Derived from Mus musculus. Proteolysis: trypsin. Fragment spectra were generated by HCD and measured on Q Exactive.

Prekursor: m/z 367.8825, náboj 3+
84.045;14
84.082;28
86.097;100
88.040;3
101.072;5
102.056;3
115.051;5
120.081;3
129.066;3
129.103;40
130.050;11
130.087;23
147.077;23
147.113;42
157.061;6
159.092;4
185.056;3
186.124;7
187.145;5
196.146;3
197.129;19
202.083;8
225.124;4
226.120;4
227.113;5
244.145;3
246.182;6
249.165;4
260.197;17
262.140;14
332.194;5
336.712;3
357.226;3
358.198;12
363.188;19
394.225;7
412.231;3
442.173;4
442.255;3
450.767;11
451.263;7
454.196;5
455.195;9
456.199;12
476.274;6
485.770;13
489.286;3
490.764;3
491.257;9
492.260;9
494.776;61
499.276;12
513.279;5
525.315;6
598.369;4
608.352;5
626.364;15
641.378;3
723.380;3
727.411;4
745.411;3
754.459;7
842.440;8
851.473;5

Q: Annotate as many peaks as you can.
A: 147.113 is y1, 262.140 is y2, 363.188 is y3, 476.274 is y4, 745.411 is y7, 451.263 is y8^2, 494.776 is y9^2, 357.226 is b3, 525.315 is b5, 626.364 is b6, 129.103 is y1-H2O, 130.087 is y1-NH3, 442.255 is y8-H2O^2, 485.770 is y9-H2O^2, 608.352 is b6-H2O, 598.369 is a6, 412.231 is internal SRPA, 84.082 is immonium K-NH3, 86.097 is immonium L/I, 88.040 is immonium D

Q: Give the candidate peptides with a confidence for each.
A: LSRPATITDK (confidence 0.99)

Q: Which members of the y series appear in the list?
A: y1, y2, y3, y4, y7, y8 and y9.

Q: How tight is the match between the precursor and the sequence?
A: With a calculated m/z of 367.8803, the error comes to +6.1 ppm.

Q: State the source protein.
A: Plasminogen (Plg, P20918), residues 673 to 682.